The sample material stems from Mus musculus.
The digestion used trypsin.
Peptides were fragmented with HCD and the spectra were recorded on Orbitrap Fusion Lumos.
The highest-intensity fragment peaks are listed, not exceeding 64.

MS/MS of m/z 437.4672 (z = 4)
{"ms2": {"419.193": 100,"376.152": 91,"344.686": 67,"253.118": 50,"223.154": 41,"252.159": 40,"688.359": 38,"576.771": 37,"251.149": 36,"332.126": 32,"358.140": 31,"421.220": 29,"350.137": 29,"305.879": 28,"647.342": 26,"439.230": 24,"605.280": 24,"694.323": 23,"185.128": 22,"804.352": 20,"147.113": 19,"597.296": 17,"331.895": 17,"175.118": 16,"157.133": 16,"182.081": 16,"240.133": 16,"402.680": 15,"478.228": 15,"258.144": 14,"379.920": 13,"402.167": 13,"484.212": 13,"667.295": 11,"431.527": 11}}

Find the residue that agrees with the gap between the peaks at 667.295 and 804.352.
For a gap of 137.057, the match is histidine (H), with residue mass 137.059.

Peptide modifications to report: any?
Yes, the peptide has a diglycine remnant of ubiquitin on K6.

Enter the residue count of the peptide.
The peptide has 13 residues.

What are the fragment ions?
147.113 → y1
667.295 → y5
804.352 → y6
402.680 → y6++
484.212 → y7++
605.280 → y8++
251.149 → b2
439.230 → b4
258.144 → y2-H2O
421.220 → b4-H2O
223.154 → a2

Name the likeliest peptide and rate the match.
1. HISTVK(+114.04)YHEDFEK 99%

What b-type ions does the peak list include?
b2 and b4.